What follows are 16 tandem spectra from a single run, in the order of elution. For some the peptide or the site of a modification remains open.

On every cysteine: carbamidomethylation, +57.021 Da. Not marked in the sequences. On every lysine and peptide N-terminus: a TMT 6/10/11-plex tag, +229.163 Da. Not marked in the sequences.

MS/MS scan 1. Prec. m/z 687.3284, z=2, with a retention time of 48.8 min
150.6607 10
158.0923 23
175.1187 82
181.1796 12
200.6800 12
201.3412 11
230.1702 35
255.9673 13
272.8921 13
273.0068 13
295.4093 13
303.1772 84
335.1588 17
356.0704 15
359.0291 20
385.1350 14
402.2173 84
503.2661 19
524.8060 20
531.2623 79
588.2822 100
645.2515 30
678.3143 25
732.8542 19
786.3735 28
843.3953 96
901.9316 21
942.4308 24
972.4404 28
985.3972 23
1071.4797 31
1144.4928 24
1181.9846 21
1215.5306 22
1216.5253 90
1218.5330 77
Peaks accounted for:
  175.1187 y1 +R
  303.1772 y3 +GA
  786.3735 y8
  843.3953 y9 +G
  972.4404 y10 +E
  402.2173 b2 +GD
  531.2623 b3 +E
  588.2822 b4 +G
  942.4308 b8
  1071.4797 b9 +E
  158.0923 y1-NH3
  503.2661 a3
  230.1702 whole tag
Likeliest peptide: GDEGPP[Oxidation]GSEGAR 70%; alternatively something else 30%
Measured neutral mass: 1372.642 Da

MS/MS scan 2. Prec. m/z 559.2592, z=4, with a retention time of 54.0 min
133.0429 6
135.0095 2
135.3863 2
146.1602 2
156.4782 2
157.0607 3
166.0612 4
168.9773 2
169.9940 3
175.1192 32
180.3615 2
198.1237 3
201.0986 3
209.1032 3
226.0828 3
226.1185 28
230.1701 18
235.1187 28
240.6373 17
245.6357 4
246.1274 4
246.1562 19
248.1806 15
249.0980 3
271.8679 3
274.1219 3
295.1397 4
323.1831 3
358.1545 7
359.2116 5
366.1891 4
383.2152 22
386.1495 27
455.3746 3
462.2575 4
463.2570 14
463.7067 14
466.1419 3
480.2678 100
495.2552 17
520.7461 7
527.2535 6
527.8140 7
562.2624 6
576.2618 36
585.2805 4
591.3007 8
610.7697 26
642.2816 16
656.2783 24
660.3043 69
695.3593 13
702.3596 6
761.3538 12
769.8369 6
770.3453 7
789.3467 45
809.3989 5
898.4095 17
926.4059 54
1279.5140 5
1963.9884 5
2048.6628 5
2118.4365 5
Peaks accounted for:
  175.1192 y1 +R
  246.1562 y2 +A
  383.2152 y3 +H
  480.2678 y4 +P
  240.6373 y4^2
  695.3593 y6 +SQ
  809.3989 y7 +N
  359.2116 b1 +E
  660.3043 b4 +GED
  789.3467 b5 +E
  926.4059 b6 +H
  463.7067 b6^2
  576.2618 b8^2 +PQ
  656.2783 b9^2 +C
  769.8369 b11^2 +LN
  366.1891 y3-NH3
  462.2575 y4-H2O
  591.3007 y5-NH3
  761.3538 a5
  898.4095 a6
  198.1237 internal PQ-CO
  209.1032 internal HA
  226.1185 internal PQ
  235.1187 internal HP
  246.1274 internal CL-CO
  274.1219 internal CL
  386.1495 internal PQC
  133.0429 imm C(cam)
  230.1701 whole tag
  770.3453 b11^2 13C
Likeliest peptide: EGEDEHPQCLNSQPHAR with an M+1 precursor 85%; alternatively something else 15%
Monoisotopic mass: 2232.0181 Da; Measured neutral mass: 2233.008 Da (M+1 peak)

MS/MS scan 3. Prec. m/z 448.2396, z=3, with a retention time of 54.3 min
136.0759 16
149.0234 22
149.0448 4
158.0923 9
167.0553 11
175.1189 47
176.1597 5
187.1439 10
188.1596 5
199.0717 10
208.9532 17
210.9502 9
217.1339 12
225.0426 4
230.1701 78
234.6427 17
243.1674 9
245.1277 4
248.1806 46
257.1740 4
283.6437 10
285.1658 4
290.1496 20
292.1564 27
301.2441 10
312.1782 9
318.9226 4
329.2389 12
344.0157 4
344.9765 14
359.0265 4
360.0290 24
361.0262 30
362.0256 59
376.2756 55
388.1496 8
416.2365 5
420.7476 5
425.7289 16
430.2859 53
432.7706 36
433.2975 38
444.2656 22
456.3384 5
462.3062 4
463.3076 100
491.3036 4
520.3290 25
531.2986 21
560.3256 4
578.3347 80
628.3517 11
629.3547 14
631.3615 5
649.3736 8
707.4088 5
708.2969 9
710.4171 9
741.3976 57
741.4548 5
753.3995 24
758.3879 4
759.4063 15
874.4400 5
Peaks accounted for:
  175.1189 y1 +R
  312.1782 y2 +H
  234.6427 y3^2 +R
  292.1564 y4^2 +D
  329.2389 b1 +V
  444.2656 b2 +D
  531.2986 b3 +S
  759.4063 b5 +ID
  874.4400 b6 +D
  158.0923 y1-NH3
  283.6437 y4-NH3^2
  741.3976 b5-H2O
  301.2441 a1
  230.1701 whole tag
Likeliest peptide: VDSIDDRHR with an M+1 precursor 99%
Monoisotopic mass: 1340.7000 Da; Taxon: Homo sapiens; Measured neutral mass: 1341.697 Da (M+1 peak)

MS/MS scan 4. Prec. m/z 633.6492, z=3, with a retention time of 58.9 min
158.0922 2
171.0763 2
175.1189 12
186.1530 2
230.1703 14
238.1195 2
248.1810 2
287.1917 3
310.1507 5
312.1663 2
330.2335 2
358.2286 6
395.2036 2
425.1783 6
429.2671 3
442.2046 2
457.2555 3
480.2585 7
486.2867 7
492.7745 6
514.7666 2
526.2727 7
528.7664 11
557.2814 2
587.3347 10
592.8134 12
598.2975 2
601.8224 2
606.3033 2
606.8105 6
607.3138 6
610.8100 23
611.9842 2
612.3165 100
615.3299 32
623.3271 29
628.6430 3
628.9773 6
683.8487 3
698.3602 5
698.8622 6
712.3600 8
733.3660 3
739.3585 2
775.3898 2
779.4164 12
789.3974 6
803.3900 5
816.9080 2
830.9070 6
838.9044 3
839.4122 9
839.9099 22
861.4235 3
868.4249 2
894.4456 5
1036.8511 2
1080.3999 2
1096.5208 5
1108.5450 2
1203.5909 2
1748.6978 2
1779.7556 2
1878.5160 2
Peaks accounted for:
  175.1189 y1 +R
  287.1917 b1 +G
  358.2286 b2 +A
  429.2671 b3 +A
  486.2867 b4 +G
  615.3299 b5 +E
  528.7664 b9^2
  557.2814 b10^2 +G
  606.8105 b11^2 +V
  683.8487 b13^2 +PG
  712.3600 b14^2 +G
  789.3974 b16^2 +PG
  158.0922 y1-NH3
  526.2727 y6-CH4SO
  623.3271 y7-CH4SO
  779.4164 y9-CH4SO
  894.4456 y10-CH4SO
  1096.5208 b10-NH3
  598.2975 b11-NH3^2
  330.2335 a2
  587.3347 a5
  612.3165 p-CH4SO^3
  442.2046 internal P[Oxidation]GRD
  230.1703 whole tag
  607.3138 b11^2 13C
Likeliest peptide: GAAGEP[Oxidation]GRDGVPGGPGM[Oxidation]R 40%; alternatively GAAGEP[Oxidation]GRDGVPGGP[Oxidation]GMR 25%; alternatively something else 35%
Measured neutral mass: 1897.926 Da

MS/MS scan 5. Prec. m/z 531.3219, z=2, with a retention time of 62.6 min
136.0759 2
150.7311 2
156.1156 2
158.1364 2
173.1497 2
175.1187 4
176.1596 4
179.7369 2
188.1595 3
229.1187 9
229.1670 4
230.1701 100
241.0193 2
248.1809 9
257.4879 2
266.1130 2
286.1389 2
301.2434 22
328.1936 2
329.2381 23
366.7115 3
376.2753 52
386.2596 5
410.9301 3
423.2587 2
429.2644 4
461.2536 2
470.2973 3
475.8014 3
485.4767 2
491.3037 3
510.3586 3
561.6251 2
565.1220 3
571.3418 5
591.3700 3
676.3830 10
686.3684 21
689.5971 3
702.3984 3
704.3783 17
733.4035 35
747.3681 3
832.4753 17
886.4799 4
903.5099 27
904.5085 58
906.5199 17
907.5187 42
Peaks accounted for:
  376.2753 y1 +K
  491.3037 y2 +N[Deamidated]
  676.3830 y5 +GAG
  733.4035 y6 +G
  329.2381 b1 +V
  386.2596 b2 +G
  571.3418 b5 +GAG
  686.3684 b6 +N[Deamidated]
  301.2434 a1
  230.1701 whole tag
Likeliest peptide: VGGAGN[Deamidated]K 95%
Monoisotopic mass: 1060.6283 Da; Taxon: Homo sapiens; Measured neutral mass: 1060.629 Da

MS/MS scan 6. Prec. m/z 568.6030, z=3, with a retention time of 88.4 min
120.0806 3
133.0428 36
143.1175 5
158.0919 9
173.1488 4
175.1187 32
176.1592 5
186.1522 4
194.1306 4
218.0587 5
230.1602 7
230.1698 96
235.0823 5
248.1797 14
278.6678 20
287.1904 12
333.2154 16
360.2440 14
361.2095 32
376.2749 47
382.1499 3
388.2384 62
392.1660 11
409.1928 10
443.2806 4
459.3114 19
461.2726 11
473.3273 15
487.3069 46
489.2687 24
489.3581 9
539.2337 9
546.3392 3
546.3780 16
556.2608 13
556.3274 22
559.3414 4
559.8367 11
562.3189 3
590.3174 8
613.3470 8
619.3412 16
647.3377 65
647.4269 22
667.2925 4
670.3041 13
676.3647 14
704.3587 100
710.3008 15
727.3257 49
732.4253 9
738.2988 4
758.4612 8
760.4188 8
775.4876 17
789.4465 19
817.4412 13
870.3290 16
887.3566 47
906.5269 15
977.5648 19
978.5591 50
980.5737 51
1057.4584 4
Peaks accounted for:
  175.1187 y1 +R
  409.1928 y3 +D[Dehydrated]H
  556.2608 y4 +F
  670.3041 y5 +N
  727.3257 y6 +G
  887.3566 y7 +C
  1057.4584 y9 +GL
  287.1904 b1 +G
  388.2384 b2 +T
  487.3069 b3 +V
  647.3377 b4 +C
  704.3587 b5 +G
  817.4412 b6 +L
  158.0919 y1-NH3
  392.1660 y3-NH3
  539.2337 y4-NH3
  710.3008 y6-NH3
  870.3290 y7-NH3
  360.2440 a2
  459.3114 a3
  619.3412 a4
  676.3647 a5
  789.4465 a6
  218.0587 internal CG
  235.0823 internal D[Dehydrated]H
  382.1499 internal FD[Dehydrated]H
  120.0806 imm F
  133.0428 imm C(cam)
  230.1698 whole tag
Likeliest peptide: GTVCGLCGNFD[Dehydrated]HR 90%
Monoisotopic mass: 1702.7871 Da; Taxon: Homo sapiens; Measured neutral mass: 1702.787 Da

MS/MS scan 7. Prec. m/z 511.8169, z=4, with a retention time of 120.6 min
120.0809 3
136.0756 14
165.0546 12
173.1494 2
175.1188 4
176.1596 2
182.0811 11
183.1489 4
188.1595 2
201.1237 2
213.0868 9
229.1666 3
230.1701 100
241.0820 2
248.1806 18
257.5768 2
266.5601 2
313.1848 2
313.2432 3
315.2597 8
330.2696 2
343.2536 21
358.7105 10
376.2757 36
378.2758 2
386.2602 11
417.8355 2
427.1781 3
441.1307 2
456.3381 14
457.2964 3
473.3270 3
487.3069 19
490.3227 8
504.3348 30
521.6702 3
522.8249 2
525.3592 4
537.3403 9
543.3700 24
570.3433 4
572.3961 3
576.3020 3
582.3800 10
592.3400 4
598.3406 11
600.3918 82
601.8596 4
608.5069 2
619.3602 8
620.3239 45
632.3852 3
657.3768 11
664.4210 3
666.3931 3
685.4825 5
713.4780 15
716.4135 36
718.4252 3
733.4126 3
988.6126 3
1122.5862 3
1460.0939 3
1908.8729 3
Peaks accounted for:
  376.2757 y1 +K
  504.3348 y2 +Q
  619.3602 y3 +D
  716.4135 y4 +P
  358.7105 y4^2
  537.3403 y5^2 +K
  601.8596 y6^2 +E
  343.2536 b1 +L
  456.3381 b2 +L
  543.3700 b3 +S
  600.3918 b4 +G
  713.4780 b5 +L
  664.4210 b8^2 +QEK
  487.3069 y2-NH3
  657.3768 y7-NH3^2
  525.3592 b3-H2O
  582.3800 b4-H2O
  315.2597 a1
  572.3961 a4
  685.4825 a5
  201.1237 internal LS
  213.0868 internal PD
  570.3433 internal KPD
  230.1701 whole tag
Likeliest peptide: LLSGLQEKPDQK with an M+1 precursor 99%
Monoisotopic mass: 2042.2344 Da; Taxon: Homo sapiens; Measured neutral mass: 2043.238 Da (M+1 peak)

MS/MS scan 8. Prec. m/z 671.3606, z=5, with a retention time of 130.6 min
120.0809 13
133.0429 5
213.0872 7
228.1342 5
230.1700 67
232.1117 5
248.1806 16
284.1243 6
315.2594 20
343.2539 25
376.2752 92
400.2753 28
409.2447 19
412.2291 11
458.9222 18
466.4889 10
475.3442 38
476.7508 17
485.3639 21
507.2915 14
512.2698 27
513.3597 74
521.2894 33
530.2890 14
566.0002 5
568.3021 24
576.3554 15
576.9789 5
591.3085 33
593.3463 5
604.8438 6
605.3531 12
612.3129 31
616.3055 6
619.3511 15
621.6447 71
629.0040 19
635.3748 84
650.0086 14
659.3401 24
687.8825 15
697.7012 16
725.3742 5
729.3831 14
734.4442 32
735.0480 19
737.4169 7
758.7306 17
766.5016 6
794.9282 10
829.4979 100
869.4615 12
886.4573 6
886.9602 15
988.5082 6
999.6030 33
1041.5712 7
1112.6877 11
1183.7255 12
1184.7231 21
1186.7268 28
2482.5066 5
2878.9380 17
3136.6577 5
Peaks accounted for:
  376.2752 y1 +K
  475.3442 y2 +V
  635.3748 y3 +C
  734.4442 y4 +V
  409.2447 b3^2 +KDD
  1041.5712 b5 +SH
  521.2894 b5^2
  619.3511 b7^2 +PV
  687.8825 b8^2 +H
  458.9222 b8^3
  737.4169 b9^2 +V
  794.9282 b10^2 +D
  530.2890 b10^3
  568.3021 b11^3 +N
  621.6447 b12^3 +C
  988.5082 b13^2 +I
  659.3401 b13^3
  133.0429 imm C(cam)
  230.1700 whole tag
Likeliest peptide: KDDSHPVHVDNCILN[Deamidated]AETLVCVK with an M+1 precursor 45%; alternatively KDDSHPVHVDNCILNAETLVCVK with an M+2 precursor 40%; alternatively something else 15%
Taxon: Homo sapiens; Measured neutral mass: 3351.767 Da (M+1 peak)

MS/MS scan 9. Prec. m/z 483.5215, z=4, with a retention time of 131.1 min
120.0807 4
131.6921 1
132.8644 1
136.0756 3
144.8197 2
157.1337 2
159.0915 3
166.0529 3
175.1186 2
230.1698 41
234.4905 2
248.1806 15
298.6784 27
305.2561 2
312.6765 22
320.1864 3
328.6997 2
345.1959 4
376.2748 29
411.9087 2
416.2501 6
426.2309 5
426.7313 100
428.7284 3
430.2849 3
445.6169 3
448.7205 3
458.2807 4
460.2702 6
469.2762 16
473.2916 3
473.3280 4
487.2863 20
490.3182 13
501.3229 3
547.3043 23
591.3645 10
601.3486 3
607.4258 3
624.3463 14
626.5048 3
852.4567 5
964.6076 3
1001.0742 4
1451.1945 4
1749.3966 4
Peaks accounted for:
  376.2748 y1 +K
  490.3182 y2 +N
  591.3645 y3 +T
  416.2501 b1 +W
  487.2863 b2 +A
  624.3463 b3 +H
  312.6765 b3^2
  852.4567 b5 +LD
  426.7313 b5^2
  547.3043 b8^2 +IAG
  473.2916 y2-NH3
  469.2762 b2-H2O
  159.0915 imm W
  230.1698 whole tag
Likeliest peptide: WAHLDIAGVM[Oxidation]TNK with an M+1 precursor 99%
Monoisotopic mass: 1929.0548 Da; Taxon: Homo sapiens; Measured neutral mass: 1930.057 Da (M+1 peak)

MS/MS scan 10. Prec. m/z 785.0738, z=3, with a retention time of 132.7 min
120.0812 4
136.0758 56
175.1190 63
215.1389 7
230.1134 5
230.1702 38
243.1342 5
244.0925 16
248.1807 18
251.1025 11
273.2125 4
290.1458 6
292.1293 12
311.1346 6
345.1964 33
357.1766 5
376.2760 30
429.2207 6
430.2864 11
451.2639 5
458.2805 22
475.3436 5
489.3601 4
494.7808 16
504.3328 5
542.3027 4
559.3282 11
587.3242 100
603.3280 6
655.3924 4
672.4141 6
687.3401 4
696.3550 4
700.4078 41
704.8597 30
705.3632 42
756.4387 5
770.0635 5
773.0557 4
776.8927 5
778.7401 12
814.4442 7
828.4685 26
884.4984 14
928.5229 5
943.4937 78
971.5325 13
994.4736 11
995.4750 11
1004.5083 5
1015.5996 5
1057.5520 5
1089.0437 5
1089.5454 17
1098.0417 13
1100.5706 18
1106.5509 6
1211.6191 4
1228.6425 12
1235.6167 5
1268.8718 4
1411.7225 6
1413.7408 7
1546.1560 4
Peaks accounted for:
  175.1190 y1 +R
  290.1458 y2 +D
  559.3282 y4 +IR
  672.4141 y5 +L
  451.2639 y8^2 +GAT
  494.7808 y9^2 +S
  704.8597 y12^2 +YQE
  345.1964 b1 +D
  458.2805 b2 +L
  587.3242 b3 +E
  700.4078 b4 +I
  828.4685 b5 +Q
  943.4937 b6 +D
  1106.5509 b7 +Y
  1089.0437 b17^2
  429.2207 y3-NH3
  542.3027 y4-NH3
  655.3924 y5-NH3
  756.4387 y6-NH3
  884.4984 y8-NH3
  971.5325 y9-NH3
  1100.5706 y10-NH3
  696.3550 y12-NH3^2
  430.2864 a2
  215.1389 internal TL
  230.1134 internal GAT
  243.1342 internal LE
  244.0925 internal QD
  292.1293 internal YQ
  357.1766 internal IQD
  136.0758 imm Y
  230.1702 whole tag
  705.3632 y12^2 13C
  1089.5454 b17^2 13C
Likeliest peptide: DLEIQDYQESGATLIRDR with an M+2 precursor 98%
Monoisotopic mass: 2350.1968 Da; Taxon: Homo sapiens; Measured neutral mass: 2352.200 Da (M+2 peak)

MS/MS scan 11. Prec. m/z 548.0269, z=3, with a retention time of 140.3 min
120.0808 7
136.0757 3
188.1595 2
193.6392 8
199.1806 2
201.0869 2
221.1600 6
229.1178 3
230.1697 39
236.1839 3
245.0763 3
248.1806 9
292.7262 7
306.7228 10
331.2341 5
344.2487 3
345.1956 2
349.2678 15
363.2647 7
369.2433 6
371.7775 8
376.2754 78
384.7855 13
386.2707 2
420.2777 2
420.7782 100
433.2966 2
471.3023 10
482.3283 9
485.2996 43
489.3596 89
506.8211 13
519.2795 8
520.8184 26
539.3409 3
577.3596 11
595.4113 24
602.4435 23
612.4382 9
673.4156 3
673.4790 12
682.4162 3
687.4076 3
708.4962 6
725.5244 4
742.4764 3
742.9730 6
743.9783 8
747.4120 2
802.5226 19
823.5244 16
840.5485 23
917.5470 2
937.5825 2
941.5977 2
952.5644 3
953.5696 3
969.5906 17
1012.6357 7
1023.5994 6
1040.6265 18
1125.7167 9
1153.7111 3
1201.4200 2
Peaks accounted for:
  376.2754 y1 +K
  489.3596 y2 +L
  602.4435 y3 +I
  673.4790 y4 +A
  802.5226 y5 +E
  917.5470 y6 +D
  386.2707 b1 +R
  193.6392 b1^2
  612.4382 b3 +LL
  306.7228 b3^2
  725.5244 b4 +I
  363.2647 b4^2
  840.5485 b5 +D
  420.7782 b5^2
  969.5906 b6 +E
  485.2996 b6^2
  1040.6265 b7 +A
  520.8184 b7^2
  1153.7111 b8 +I
  577.3596 b8^2
  1125.7167 y8-H2O
  482.3283 b2-NH3
  595.4113 b3-NH3
  708.4962 b4-NH3
  823.5244 b5-NH3
  952.5644 b6-NH3
  1023.5994 b7-NH3
  941.5977 a6
  1012.6357 a7
  201.0869 internal EA
  229.1178 internal ID
  245.0763 internal DE
  230.1697 whole tag
  953.5696 b6-NH3 13C
Likeliest peptide: RLLIDEAILK 99%
Monoisotopic mass: 1641.0595 Da; Taxon: Homo sapiens; Measured neutral mass: 1641.059 Da

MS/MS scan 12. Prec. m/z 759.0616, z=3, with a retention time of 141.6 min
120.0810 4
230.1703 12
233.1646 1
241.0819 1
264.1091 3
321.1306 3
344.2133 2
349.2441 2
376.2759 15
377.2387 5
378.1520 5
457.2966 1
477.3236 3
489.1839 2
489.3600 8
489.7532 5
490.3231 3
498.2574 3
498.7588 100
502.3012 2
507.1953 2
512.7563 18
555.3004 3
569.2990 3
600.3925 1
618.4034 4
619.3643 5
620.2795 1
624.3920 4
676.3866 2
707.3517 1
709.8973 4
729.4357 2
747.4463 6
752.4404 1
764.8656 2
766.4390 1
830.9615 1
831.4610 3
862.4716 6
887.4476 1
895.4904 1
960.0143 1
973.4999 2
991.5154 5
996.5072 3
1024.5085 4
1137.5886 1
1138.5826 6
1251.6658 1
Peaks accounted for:
  376.2759 y1 +K
  489.3600 y2 +I
  618.4034 y3 +E
  747.4463 y4 +E
  862.4716 y5 +D
  991.5154 y6 +E
  1138.5826 y7 +F
  1251.6658 y8 +L
  377.2387 b1 +F
  490.3231 b2 +I
  619.3643 b3 +E
  676.3866 b4 +G
  887.4476 b7 +GD[Dehydrated]G
  1024.5085 b8 +H
  512.7563 b8^2
  1137.5886 b9 +L
  569.2990 b9^2
  707.3517 b11^2 +FE
  764.8656 b12^2 +D
  600.3925 y3-H2O
  729.4357 y4-H2O
  973.4999 y6-H2O
  349.2441 a1
  996.5072 a8
  120.0810 imm F
  230.1703 whole tag
Likeliest peptide: FIEGGD[Dehydrated]GHLFEDEEIK 85%; alternatively something else 15%
Monoisotopic mass: 2274.1574 Da; Taxon: Homo sapiens; Measured neutral mass: 2274.163 Da

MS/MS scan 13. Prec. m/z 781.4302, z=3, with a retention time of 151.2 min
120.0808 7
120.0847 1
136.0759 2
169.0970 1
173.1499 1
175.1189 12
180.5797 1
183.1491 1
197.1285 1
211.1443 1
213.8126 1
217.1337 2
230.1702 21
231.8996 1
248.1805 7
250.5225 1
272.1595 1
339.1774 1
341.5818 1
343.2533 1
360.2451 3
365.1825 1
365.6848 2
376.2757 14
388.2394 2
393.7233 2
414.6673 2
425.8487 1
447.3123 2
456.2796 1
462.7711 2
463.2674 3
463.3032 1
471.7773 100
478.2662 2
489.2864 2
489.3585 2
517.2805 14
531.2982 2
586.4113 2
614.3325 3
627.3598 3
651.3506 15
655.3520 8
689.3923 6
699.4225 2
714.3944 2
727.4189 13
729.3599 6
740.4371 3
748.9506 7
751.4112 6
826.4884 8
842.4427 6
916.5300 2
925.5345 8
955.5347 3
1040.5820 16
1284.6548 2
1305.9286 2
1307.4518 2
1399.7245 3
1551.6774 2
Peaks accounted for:
  175.1189 y1 +R
  689.3923 y7
  471.7773 y9^2 +PR
  651.3506 y12^2 +PFD
  388.2394 b2 +GT
  517.2805 b3 +E
  614.3325 b4 +P
  727.4189 b5 +I
  826.4884 b6 +V
  1040.5820 b8 +VD
  1399.7245 b11 +PFD
  462.7711 y9-H2O^2
  463.2674 y9-NH3^2
  360.2451 a2
  489.2864 a3
  699.4225 a5
  183.1491 internal PI-CO
  211.1443 internal PI
  120.0808 imm F
  230.1702 whole tag
Likeliest peptide: GTEPIVVDPFDPRGSGSLLR with an M+1 precursor 90%
Monoisotopic mass: 2340.2640 Da; Taxon: Homo sapiens; Measured neutral mass: 2341.269 Da (M+1 peak)

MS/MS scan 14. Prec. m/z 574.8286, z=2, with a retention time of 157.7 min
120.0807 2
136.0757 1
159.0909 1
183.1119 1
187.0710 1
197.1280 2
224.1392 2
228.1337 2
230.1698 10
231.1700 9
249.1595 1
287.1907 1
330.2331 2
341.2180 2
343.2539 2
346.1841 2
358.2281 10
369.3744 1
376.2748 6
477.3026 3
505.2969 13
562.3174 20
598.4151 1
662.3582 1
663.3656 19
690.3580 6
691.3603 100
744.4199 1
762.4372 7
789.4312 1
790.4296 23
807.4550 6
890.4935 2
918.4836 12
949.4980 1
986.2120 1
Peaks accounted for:
  231.1700 y2 +LV
  287.1907 b1 +G
  358.2281 b2 +A
  505.2969 b3 +F
  562.3174 b4 +G
  691.3603 b5 +E
  790.4296 b6 +V
  918.4836 b7 +Q
  341.2180 y3-H2O
  330.2331 a2
  477.3026 a3
  663.3656 a5
  762.4372 a6
  890.4935 a7
  187.0710 internal GE
  228.1337 internal VQ
  120.0807 imm F
  230.1698 whole tag
Likeliest peptide: GAFGEVQLV 99%
Monoisotopic mass: 1147.6440 Da; Measured neutral mass: 1147.643 Da

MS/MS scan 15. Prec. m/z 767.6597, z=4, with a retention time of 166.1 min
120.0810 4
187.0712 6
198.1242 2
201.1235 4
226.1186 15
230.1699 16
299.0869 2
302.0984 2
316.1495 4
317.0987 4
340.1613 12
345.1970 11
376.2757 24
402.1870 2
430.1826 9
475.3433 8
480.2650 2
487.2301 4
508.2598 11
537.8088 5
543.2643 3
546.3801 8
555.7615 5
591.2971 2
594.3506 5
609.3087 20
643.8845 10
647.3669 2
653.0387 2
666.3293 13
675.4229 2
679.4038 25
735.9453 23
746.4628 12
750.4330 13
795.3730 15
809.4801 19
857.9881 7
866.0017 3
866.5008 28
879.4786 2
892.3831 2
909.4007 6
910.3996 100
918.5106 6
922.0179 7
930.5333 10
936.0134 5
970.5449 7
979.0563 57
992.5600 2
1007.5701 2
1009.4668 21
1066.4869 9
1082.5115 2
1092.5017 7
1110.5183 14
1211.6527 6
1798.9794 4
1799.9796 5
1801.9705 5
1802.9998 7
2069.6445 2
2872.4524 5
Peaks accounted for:
  376.2757 y1 +K
  475.3433 y2 +V
  546.3801 y3 +A
  675.4229 y4 +E
  746.4628 y5 +A
  918.5106 y7 +GD
  537.8088 y8^2 +R
  594.3506 y9^2 +L
  643.8845 y10^2 +V
  679.4038 y11^2 +A
  735.9453 y12^2 +L
  809.4801 y13^2 +F
  866.5008 y14^2 +N
  930.5333 y15^2 +Q
  979.0563 y16^2 +P
  653.0387 y16^3
  345.1970 b1 +D
  508.2598 b2 +Y
  609.3087 b3 +T
  666.3293 b4 +G
  795.3730 b5 +E
  910.3996 b6 +D
  1009.4668 b7 +V
  1110.5183 b8 +T
  857.9881 y14-NH3^2
  922.0179 y15-NH3^2
  970.5449 y16-NH3^2
  591.2971 b3-H2O
  892.3831 b6-H2O
  1092.5017 b8-H2O
  480.2650 a2
  187.0712 internal GE
  198.1242 internal PQ-CO
  201.1235 internal VT
  226.1186 internal PQ
  302.0984 internal GED
  316.1495 internal DVT
  340.1613 internal PQN
  487.2301 internal PQNF
  120.0810 imm F
  230.1699 whole tag
Likeliest peptide: DYTGEDVTPQNFLAVLRGDAEAVK with an M+1 precursor 99%
Monoisotopic mass: 3065.6075 Da; Taxon: Homo sapiens; Measured neutral mass: 3066.610 Da (M+1 peak)

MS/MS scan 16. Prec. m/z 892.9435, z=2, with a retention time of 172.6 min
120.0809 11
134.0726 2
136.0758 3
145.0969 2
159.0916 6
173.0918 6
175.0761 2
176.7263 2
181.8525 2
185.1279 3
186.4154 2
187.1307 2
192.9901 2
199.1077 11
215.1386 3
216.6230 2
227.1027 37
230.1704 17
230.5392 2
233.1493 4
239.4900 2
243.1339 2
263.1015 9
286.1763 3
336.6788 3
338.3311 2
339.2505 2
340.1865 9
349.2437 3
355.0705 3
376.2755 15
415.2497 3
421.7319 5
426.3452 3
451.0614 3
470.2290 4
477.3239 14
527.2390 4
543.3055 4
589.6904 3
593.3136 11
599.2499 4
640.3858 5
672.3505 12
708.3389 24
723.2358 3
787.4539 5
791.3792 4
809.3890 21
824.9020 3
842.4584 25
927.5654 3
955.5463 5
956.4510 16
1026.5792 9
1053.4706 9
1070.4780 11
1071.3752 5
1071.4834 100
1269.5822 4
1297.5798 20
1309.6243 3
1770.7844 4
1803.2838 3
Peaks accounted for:
  233.1493 y2 +TI
  593.3136 b3 +FTD
  708.3389 b4 +D
  809.3890 b5 +T
  956.4510 b6 +F
  1071.4834 b7 +D
  1297.5798 b9 +PE
  215.1386 y2-H2O
  286.1763 y3-H2O
  791.3792 b5-H2O
  1053.4706 b7-H2O
  349.2437 a1
  1269.5822 a9
  145.0969 internal AT-CO
  173.0918 internal AT
  185.1279 internal LA
  199.1077 internal PE-CO
  227.1027 internal PE
  243.1339 internal EL
  263.1015 internal FD
  340.1865 internal PEL
  120.0809 imm F
  230.1704 whole tag
Likeliest peptide: FTDDTFDPELAATI 99%
Monoisotopic mass: 1783.8719 Da; Taxon: Homo sapiens; Measured neutral mass: 1783.872 Da

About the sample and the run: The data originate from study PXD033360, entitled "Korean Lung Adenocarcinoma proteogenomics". Organism(s): Homo sapiens. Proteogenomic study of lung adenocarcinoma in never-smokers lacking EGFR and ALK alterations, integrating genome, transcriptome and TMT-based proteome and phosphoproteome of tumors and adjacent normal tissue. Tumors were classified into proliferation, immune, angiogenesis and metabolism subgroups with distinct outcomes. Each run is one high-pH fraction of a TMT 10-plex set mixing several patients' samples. Proteins were cut into peptides with trypsin. These are HCD spectra acquired on Q Exactive.